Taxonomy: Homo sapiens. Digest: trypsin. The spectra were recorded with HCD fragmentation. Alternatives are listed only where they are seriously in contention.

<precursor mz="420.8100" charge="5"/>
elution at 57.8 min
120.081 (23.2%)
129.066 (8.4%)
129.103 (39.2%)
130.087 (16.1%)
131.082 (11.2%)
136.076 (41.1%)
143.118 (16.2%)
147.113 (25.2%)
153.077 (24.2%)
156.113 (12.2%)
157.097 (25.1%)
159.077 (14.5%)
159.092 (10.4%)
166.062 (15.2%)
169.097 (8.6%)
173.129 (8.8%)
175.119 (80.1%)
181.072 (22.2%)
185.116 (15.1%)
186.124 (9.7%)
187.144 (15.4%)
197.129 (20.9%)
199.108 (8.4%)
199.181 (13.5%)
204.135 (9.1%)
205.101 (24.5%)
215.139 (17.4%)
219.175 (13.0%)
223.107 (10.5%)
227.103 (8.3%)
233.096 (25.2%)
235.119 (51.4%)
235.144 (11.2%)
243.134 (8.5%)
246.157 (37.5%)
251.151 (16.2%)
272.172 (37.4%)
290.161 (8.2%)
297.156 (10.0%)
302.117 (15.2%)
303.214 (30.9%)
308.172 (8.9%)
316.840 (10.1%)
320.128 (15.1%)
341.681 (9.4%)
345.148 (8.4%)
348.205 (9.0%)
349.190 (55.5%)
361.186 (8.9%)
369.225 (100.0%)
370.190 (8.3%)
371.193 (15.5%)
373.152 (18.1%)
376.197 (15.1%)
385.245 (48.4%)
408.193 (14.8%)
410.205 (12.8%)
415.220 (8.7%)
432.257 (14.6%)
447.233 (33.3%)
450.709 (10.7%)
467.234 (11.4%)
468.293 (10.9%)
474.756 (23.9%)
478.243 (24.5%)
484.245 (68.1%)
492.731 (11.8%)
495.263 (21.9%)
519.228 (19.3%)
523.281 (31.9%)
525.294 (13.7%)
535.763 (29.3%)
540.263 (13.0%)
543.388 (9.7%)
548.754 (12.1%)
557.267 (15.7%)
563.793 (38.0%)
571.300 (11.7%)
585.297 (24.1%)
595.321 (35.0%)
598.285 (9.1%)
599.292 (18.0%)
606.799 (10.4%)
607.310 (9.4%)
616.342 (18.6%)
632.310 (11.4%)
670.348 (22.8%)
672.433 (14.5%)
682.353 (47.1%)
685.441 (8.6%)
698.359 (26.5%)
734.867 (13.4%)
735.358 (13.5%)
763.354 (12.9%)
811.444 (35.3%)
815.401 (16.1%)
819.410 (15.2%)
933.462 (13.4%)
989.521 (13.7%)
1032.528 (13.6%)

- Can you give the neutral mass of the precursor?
  2099.014 Da, i.e. (m/z − 1.00728) × 5.

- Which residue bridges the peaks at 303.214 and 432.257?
  Measured gap 129.043 versus residue mass 129.043: a match to glutamate (E).

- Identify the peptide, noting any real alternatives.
  #1 TMSAQIEGGVHGLHSYEKR, very strong

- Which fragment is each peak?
  y1+ at 175.12 | y2+ at 303.21 | y3+ at 432.26 | y4+ at 595.32 | y5+ at 682.35 | y5++ at 341.68 | y6+ at 819.41 | y6++ at 410.21 | y8+ at 989.52 | y8++ at 495.26 | y9++ at 563.79 | y9+++ at 376.20 | y12++ at 670.35 | y12+++ at 447.23 | y13++ at 734.87 | b2+ at 233.10 | b3+ at 320.13 | b5+ at 519.23 | b6+ at 632.31 | b3-H2O+ at 302.12 | b4-H2O+ at 373.15 | a2+ at 205.10 | int(HGL) at 308.17 | int(QIE) at 371.19 | immonium Y at 136.08